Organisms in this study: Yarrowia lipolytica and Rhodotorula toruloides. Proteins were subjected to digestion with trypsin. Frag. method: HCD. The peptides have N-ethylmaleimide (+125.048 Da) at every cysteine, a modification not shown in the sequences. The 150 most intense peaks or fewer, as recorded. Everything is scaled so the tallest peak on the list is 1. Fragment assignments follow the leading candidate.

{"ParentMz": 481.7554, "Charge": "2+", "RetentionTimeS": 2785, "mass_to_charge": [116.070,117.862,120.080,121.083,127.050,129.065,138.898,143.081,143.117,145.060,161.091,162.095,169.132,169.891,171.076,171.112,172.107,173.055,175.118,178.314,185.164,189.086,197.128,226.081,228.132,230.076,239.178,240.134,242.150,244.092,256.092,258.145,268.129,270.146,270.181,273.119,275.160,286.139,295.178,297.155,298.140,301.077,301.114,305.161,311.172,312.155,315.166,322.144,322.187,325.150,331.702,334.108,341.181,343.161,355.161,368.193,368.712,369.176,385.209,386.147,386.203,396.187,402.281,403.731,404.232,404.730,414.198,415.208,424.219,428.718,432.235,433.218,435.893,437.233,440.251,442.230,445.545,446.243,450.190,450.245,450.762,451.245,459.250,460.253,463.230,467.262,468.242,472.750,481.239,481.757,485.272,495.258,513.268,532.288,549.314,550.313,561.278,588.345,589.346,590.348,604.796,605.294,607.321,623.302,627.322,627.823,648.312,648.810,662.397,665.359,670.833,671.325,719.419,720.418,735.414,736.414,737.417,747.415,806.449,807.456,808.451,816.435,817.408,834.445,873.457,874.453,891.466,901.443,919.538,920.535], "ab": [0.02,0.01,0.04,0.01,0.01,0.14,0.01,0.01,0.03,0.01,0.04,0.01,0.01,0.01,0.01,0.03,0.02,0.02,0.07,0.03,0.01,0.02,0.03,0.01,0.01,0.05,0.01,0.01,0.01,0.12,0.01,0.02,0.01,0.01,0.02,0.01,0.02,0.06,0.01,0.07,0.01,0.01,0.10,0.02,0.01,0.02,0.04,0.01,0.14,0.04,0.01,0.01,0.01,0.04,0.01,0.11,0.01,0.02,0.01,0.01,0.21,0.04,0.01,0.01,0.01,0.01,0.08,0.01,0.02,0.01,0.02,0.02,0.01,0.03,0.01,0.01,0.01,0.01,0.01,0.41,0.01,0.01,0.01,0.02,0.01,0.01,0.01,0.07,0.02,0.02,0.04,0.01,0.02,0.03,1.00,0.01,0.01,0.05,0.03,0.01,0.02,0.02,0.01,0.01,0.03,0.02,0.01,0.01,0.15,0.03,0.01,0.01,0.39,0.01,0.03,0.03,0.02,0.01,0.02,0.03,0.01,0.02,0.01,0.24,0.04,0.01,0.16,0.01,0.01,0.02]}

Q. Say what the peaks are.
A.
549.314	y4
450.245	y3
719.419	y6
834.445	y7
386.203	a5
891.466	y8
662.397	y5
322.187	y2
129.065	b2
244.092	b3
301.114	b4
414.198	b5
175.118	y1
472.750	precursor-H2O 2+
286.139	int DGL
230.076	int GDG
343.161	int GDGL
120.080	imm F
396.187	b5-H2O
873.457	y8-H2O
485.272	a6
532.288	y4-NH3
437.233	y8-H2O 2+
171.112	int GL
143.117	int GL-CO
305.161	y2-NH3
173.055	int GD
481.757	precursor 2+
275.160	y4 2+
433.218	y3-NH3
513.268	b6
816.435	y7-H2O
270.181	int GLV
432.235	y3-H2O
495.258	b6-H2O
228.132	int VQ
226.081	b3-H2O
720.418	y6 isotope
145.060	int GD-CO
550.313	y4 isotope
385.209	int DGLV
451.245	y3 isotope
273.119	a4
874.453	y8-H2O isotope
331.702	y5 2+
121.083	imm F isotope

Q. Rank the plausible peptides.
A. AGDGLVQFR
Assignment confidence: near certain

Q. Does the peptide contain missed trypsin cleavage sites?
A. Missed sites: 0.

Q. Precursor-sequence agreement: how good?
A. The mass error is -2.0 ppm, as the calculated m/z is 481.7563.